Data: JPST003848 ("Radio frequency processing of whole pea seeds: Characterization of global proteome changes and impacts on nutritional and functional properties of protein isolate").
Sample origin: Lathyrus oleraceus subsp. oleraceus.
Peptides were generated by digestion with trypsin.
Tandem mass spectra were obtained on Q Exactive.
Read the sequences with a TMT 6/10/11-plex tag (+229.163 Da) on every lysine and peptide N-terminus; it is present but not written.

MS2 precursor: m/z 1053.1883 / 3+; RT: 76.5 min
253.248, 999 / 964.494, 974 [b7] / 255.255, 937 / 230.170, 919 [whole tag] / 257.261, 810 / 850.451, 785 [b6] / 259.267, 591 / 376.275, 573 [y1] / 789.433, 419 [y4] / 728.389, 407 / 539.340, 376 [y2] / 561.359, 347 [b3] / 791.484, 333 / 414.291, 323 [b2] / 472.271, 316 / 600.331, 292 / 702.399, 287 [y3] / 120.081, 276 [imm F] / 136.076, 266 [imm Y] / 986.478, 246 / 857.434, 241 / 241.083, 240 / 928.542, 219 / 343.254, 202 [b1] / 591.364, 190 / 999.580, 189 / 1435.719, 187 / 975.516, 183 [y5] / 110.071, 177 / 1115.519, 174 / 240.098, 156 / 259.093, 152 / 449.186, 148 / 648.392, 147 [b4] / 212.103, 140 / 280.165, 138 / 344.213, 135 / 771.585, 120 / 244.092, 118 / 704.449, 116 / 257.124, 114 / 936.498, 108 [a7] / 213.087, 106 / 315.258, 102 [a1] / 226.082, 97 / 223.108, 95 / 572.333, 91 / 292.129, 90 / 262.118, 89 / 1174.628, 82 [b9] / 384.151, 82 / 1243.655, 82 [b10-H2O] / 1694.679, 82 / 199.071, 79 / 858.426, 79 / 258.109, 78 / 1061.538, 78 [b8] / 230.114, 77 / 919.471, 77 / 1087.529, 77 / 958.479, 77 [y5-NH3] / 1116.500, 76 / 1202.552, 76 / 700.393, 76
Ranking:
#1 LAFSSDNPLSYQTGDQTQWSYYK, probability 99%
Mods: only the fixed ones; Mass error: -0.5 ppm; Explained intensity: 42%; Cleavages seen: 13 of 22; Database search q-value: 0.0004; Source protein: Cleavage polyadenylation factor subunit fip1 (KIW84_051560, A0A9D4WMP9)